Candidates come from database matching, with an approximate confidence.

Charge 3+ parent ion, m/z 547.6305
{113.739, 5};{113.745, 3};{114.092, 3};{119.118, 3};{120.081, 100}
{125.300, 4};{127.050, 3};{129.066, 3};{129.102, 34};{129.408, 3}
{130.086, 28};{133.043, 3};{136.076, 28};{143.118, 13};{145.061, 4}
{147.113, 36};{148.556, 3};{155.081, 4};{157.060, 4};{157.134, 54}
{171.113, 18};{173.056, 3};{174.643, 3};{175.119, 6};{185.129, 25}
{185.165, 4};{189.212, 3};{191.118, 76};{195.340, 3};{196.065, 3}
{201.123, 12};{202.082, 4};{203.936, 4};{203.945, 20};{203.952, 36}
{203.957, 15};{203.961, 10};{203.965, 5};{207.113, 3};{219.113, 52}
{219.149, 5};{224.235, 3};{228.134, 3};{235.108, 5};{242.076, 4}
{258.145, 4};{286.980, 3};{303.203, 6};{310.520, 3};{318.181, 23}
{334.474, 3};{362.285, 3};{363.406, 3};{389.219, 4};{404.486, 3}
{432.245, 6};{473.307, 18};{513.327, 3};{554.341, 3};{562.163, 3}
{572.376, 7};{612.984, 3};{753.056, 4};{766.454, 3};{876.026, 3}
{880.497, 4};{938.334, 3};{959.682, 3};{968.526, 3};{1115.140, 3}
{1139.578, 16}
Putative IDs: {"AFVAIGDSNGHVGLGVK": "99%"}
Elemental formula: C73H117N21O22
Calculated monoisotopic mass: 1639.8682 Da
Mass error: +0.9 ppm
Explained intensity: 66%
Precursor neutral mass: 1639.870 Da
Stretches of unproven order: A1-F2, G6-S8, G10-H11, G13-L14, G15-V16
Annotation: 120.081 (Imm-F), 191.118 (a(2)), 157.134 (int(AI-CO)), 219.113 (b(2)), 147.113 (y(1)), 129.102 (y(1)-H2O), 130.086 (y(1)-NH3), 185.129 (int(AI)), 318.181 (b(3)), 473.307 (y(5)), 171.113 (int(VA)), 1139.578 (y(12)), 143.118 (int(VA-CO)), 572.376 (y(6)), 303.203 (y(3)), 389.219 (b(4)), 202.082 (int(SN)), 145.061 (int(GD-CO)), 880.497 (y(9)), 766.454 (y(8)), 228.134 (int(GLG)), 173.056 (int(GD))

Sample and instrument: Cleaved with trypsin. MS/MS acquired on Q Exactive.